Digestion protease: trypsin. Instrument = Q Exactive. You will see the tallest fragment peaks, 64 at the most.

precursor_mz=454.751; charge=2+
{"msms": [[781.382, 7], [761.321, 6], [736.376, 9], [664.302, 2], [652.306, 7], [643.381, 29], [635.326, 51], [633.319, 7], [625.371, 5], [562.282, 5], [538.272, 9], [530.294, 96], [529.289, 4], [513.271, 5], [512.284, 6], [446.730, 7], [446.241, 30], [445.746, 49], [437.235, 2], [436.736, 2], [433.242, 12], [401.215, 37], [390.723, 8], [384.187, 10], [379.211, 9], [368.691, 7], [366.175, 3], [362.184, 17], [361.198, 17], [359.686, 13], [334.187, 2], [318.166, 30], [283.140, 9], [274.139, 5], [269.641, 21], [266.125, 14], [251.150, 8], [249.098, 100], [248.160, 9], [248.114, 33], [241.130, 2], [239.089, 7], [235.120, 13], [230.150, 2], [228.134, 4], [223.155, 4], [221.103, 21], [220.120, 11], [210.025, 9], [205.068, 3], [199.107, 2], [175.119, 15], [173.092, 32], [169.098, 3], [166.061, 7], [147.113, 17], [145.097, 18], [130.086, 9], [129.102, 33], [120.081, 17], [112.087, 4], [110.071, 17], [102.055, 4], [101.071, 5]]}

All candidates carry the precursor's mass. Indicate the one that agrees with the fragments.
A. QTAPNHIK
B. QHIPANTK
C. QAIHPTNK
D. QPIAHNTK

B - QHIPANTK. Matched b and y ions: 2 for A, 8 for B, 2 for C and 3 for D.

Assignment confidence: very high
Identified fragments: {"a1": 101.071, "imm(H)": 110.071, "y1-18": 129.102, "y1-17": 130.086, "y1": 147.113, "int PA": 169.098, "int HI-28": 223.155, "y2-18": 230.150, "b2-18": 248.114, "y2": 248.160, "b2-17": 249.098, "int HI": 251.150, "b2": 266.125, "int PAN": 283.140, "b3-18": 361.198, "b3-17": 362.184, "b3": 379.211, "int PANT": 384.187, "y7(2+)": 390.723, "y4": 433.242, "prec-18(2+)": 445.746, "prec-17(2+)": 446.241, "y5-18": 512.284, "y5-17": 513.271, "b5-18": 529.289, "y5": 530.294, "y6-18": 625.371, "y6": 643.381}